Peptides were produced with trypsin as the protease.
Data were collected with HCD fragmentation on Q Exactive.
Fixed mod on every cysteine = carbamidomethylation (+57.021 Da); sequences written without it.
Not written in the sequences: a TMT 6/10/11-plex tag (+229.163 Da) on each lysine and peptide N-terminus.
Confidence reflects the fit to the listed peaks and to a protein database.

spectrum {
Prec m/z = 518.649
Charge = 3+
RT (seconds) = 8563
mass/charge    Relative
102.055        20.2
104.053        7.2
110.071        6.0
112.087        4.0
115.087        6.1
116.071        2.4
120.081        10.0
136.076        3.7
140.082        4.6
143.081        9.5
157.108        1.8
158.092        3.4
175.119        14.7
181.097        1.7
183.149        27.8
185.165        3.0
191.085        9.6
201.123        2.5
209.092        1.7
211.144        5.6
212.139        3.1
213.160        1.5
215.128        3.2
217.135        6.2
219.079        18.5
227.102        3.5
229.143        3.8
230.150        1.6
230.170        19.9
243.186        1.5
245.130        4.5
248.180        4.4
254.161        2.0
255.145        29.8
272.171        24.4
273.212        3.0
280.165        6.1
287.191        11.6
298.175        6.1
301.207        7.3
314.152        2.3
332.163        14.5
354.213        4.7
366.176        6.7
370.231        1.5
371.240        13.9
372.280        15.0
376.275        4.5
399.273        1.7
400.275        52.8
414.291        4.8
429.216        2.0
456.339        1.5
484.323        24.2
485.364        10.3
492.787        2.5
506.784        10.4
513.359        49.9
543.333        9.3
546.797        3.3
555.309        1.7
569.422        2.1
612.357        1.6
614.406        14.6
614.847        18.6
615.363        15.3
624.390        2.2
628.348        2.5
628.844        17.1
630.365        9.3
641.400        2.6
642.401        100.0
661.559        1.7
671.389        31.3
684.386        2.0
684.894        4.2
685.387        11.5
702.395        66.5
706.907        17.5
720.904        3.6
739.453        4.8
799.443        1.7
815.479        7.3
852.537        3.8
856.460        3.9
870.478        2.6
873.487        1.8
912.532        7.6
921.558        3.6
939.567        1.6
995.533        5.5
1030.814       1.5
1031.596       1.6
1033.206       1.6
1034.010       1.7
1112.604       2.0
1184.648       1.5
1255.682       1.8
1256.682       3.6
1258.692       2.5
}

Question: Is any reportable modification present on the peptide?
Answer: The answer is no.

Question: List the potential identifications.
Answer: GLIEPISMIVPR
Confidence: near certain

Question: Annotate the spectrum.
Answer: 175.119 -> y1; 272.171 -> y2; 371.240 -> y3; 484.323 -> y4; 615.363 -> y5; 702.395 -> y6; 815.479 -> y7; 912.532 -> y8; 287.191 -> b1; 400.275 -> b2; 513.359 -> b3; 642.401 -> b4; 739.453 -> b5; 852.537 -> b6; 939.567 -> b7; 157.108 -> y1-H2O; 158.092 -> y1-NH3; 254.161 -> y2-H2O; 255.145 -> y2-NH3; 354.213 -> y3-NH3; 684.386 -> y6-H2O; 624.390 -> b4-H2O; 921.558 -> b7-H2O; 372.280 -> a2; 485.364 -> a3; 614.406 -> a4; 183.149 -> PI-CO internal; 185.165 -> IV-CO internal; 191.085 -> SM-CO internal; 201.123 -> IS internal; 209.092 -> EP-H2O internal; 211.144 -> PI internal; 213.160 -> IV internal; 217.135 -> MI-CO internal; 219.079 -> SM internal; 227.102 -> EP internal; 245.130 -> MI internal; 280.165 -> PIS-H2O internal; 298.175 -> PIS internal; 314.152 -> ISM-H2O internal; 332.163 -> ISM internal; 429.216 -> PISM internal; 102.055 -> imm. E; 104.053 -> imm. M; 112.087 -> imm. R-NH3; 230.170 -> intact tag

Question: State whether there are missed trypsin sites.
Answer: Missed sites: 0.

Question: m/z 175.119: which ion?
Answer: Peak m/z 175.119 -> y1: the last residue (R), charge 1+.